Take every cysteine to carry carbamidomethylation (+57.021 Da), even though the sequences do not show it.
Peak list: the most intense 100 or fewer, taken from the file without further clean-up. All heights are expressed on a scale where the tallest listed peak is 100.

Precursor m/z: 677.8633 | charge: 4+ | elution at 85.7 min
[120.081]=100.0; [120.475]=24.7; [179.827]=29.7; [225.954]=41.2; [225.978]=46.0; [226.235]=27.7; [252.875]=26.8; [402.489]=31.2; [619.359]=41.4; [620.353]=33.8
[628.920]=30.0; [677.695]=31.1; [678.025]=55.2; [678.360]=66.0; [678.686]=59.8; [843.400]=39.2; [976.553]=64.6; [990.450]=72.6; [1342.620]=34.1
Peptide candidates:
1. SHPALIPLFIFIGGGVVM[+15.9949]SM[+15.9949]SYLAR: 60%
Peak annotations: 843.400 (y7), 990.450 (y8), 619.359 (b6), 976.553 (b9), 1342.620 (y13-NH3), 120.081 (imm F)

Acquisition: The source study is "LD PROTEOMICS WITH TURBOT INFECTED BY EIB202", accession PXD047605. Organism(s): Scophthalmus maximus. The sample: material: liver lipid droplets; time: 48 hours post-injection; treatment: PBS injection (control). Proteins were cut into peptides with trypsin. Mass spectrometer: Q Exactive HF. Fragmentation method: HCD.